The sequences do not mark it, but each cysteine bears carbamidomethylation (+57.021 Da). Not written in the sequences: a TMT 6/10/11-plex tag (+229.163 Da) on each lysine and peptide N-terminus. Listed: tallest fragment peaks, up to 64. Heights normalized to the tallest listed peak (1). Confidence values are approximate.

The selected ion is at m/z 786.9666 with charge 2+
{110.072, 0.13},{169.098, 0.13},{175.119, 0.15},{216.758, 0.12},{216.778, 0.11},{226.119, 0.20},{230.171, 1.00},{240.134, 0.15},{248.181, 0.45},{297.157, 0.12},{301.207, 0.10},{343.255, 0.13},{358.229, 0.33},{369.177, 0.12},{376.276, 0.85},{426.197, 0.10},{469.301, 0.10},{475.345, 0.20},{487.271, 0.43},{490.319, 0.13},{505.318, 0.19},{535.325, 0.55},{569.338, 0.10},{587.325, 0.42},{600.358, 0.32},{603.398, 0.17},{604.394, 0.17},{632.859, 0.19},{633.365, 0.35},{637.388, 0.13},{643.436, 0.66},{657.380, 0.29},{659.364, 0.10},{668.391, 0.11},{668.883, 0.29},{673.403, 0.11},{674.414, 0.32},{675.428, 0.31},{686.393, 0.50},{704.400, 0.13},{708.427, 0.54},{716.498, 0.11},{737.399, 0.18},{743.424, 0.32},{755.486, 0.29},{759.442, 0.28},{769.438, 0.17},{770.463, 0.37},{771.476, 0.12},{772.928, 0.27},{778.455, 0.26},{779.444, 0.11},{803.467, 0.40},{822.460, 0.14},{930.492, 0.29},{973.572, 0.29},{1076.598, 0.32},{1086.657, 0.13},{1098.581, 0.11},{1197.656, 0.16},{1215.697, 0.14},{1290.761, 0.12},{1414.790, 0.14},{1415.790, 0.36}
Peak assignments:
| m/z | ion |
|---|---|
| 230.17 | cleaved tag |
| 358.23 | b1 |
| 376.28 | y1 |
| 475.35 | y2 |
| 487.27 | b2 |
| 535.33 | y8-NH3^2+ |
| 600.36 | b3 |
| 643.44 | y4 |
| 657.38 | b4 |
| 770.46 | b5 |
| 778.46 | prec-NH3^2+ |
| 803.47 | y5 |
| 930.49 | b6 |
| 973.57 | y7 |
| 1086.66 | y8 |
| 1098.58 | b8 |
| 1197.66 | b9 |
| 1215.70 | y9 |
Top hit: QELGICPAVK
Confidence in the match: confident, 99%
Mods: only the fixed ones
Theoretical neutral mass: 1571.9111 Da
Precursor mass error: +4.8 ppm
Cleavages seen: 8 of 9
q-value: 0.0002
Order not fixed by the main ion series: P7-A8

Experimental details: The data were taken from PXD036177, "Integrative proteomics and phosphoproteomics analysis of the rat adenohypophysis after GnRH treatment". The analysed material came from Rattus norvegicus. Digestion of the proteins employed trypsin. Tandem mass spectra were obtained on Q Exactive HF by means of HCD fragmentation.